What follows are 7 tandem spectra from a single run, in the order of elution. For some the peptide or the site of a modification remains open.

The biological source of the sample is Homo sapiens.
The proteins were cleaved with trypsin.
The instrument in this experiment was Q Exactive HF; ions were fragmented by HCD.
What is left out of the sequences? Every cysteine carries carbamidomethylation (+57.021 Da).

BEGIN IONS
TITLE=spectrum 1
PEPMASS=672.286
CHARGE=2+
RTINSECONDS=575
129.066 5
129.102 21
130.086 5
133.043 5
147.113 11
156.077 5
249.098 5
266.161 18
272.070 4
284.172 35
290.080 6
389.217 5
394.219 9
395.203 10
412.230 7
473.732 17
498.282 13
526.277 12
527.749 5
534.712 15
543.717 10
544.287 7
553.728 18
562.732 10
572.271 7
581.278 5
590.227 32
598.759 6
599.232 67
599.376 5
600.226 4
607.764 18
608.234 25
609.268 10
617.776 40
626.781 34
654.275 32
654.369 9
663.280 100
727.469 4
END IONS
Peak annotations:
* 147.113 = y1
* 599.376 = y5
* 727.469 = y6
* 527.749 = y8^2+
* 607.764 = y9^2+
* 290.080 = b2
* 534.712 = b8^2+
* 599.232 = b9^2+
* 129.102 = y1-H2O
* 130.086 = y1-NH3
* 598.759 = y9-H2O^2+
* 272.070 = b2-H2O
* 590.227 = b9-H2O^2+
* 663.280 = parent-H2O^2+
* 133.043 = Imm-C(cam)
Possible sequences:
1) ECCEKPLLEK with a calcium ion in place of two protons (+37.947 Da) (unlocalised) (90%)
Source protein: Albumin (ALB, P02768)

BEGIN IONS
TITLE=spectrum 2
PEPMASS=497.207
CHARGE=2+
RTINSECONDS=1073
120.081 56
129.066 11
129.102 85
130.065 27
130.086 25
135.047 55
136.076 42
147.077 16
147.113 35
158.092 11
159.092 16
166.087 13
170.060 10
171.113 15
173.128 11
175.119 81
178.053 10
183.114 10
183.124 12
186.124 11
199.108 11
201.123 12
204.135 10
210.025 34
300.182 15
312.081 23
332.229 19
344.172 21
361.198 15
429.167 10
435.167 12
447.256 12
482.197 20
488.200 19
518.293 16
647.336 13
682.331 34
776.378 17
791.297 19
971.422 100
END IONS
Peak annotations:
* 175.119 = y1
* 361.198 = y2
* 682.331 = y5
* 312.081 = b3
* 158.092 = y1-NH3
* 344.172 = y2-NH3
* 147.077 = a2
* 488.200 = parent-H2O^2+
* 120.081 = Imm-F
* 159.092 = Imm-W
Possible sequences:
1) SSDSSFWR with a sodium ion in place of a proton (+21.982 Da); the site is not settled (40%)

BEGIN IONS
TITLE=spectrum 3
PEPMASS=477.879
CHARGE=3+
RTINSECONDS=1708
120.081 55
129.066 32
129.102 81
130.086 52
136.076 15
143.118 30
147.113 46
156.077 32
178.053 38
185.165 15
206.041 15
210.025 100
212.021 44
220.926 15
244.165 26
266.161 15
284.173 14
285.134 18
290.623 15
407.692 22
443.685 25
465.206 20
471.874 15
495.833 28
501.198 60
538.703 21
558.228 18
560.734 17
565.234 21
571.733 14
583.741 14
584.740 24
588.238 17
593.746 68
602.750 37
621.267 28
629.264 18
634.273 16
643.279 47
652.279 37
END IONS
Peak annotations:
* 147.113 = y1
* 284.173 = y2
* 602.750 = y10^2+
* 652.279 = y11^2+
* 129.066 = b2
* 129.102 = y1-H2O
* 130.086 = y1-NH3
* 266.161 = y2-H2O
* 558.228 = y9-H2O^2+
* 593.746 = y10-H2O^2+
* 643.279 = y11-H2O^2+
* 471.874 = parent-H2O^3+
* 120.081 = Imm-F
Possible sequences:
1) GAVASVTFDDFHK with a calcium ion in place of two protons (+37.947 Da); the site is not settled (40%)

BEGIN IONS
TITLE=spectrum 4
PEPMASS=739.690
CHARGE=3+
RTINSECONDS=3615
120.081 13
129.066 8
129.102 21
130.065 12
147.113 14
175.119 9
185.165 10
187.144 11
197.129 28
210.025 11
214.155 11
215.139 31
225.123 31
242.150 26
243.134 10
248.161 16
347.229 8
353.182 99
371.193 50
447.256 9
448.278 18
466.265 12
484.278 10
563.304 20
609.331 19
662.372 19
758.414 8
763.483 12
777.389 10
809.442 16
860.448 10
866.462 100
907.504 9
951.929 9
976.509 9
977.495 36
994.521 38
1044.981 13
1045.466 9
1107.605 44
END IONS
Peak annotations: none
Possible sequences: none found

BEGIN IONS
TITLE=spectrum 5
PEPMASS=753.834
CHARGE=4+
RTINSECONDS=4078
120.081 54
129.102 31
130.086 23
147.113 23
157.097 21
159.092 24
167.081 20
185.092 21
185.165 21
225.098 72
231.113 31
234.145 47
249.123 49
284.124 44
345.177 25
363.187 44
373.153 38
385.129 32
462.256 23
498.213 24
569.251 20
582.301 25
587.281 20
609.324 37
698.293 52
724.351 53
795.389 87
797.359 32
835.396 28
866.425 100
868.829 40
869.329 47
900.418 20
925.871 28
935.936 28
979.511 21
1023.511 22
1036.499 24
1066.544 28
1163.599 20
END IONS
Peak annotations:
* 147.113 = y1
* 234.145 = y2
* 363.187 = y3
* 462.256 = y4
* 609.324 = y5
* 724.351 = y6
* 795.389 = y7
* 866.425 = y8
* 979.511 = y9
* 1066.544 = y10
* 1163.599 = y11
* 582.301 = y11^2+
* 225.098 = b2
* 385.129 = b3
* 498.213 = b4
* 569.251 = b5
* 698.293 = b6
* 797.359 = b7
* 129.102 = y1-H2O
* 130.086 = y1-NH3
* 345.177 = y3-H2O
* 157.097 = internal PS-CO
* 167.081 = internal PS-H2O
* 185.092 = internal PS
* 284.124 = internal PAD
* 120.081 = Imm-F
Possible sequences:
1) SHCIAEVENDEMPADLPSLAADFVESK with a potassium ion in place of a proton (+37.956 Da) (unlocalised) (90%)
Source protein: Albumin (ALB, P02768)

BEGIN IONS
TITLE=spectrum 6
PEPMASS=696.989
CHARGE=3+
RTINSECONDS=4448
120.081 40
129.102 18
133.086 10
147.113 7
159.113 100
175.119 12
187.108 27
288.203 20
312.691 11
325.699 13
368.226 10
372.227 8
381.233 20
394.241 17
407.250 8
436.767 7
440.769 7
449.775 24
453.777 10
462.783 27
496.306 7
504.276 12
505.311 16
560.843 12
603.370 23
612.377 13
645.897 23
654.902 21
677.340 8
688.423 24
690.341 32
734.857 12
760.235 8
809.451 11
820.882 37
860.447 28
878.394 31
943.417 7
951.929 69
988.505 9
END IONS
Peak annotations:
* 175.119 = y1
* 288.203 = y2
* 504.276 = y4
* 690.341 = y6
* 860.447 = y8
* 988.505 = y9
* 734.857 = y13^2+
* 820.882 = y15^2+
* 878.394 = y16^2+
* 951.929 = y17^2+
* 187.108 = b2
* 943.417 = y17-NH3^2+
* 159.113 = a2
* 120.081 = Imm-F
Possible sequences:
1) SVFDGDDLMVQGLGESELR with a sodium ion in place of a proton (+21.982 Da); the site is not settled (90%)
Source protein: NACHT, LRR and PYD domains-containing protein 5 (NLRP5, P59047)

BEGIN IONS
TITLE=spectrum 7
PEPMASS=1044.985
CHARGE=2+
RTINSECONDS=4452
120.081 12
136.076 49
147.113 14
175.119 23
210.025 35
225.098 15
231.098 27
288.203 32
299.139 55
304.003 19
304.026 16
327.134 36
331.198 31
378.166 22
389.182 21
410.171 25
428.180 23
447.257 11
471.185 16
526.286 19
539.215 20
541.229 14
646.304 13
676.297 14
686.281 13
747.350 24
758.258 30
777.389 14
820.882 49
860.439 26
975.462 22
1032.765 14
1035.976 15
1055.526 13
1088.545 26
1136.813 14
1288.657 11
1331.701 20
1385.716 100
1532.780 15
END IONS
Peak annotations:
* 175.119 = y1
* 288.203 = y2
* 860.439 = y8
* 1331.701 = y12
* 471.185 = b4
* 758.258 = b7
* 1035.976 = parent-H2O^2+
* 120.081 = Imm-F
Possible sequences:
1) SVFDGDDLMVQGLGESELR plus a sodium ion in place of a proton (+21.982 Da), site not determined (40%)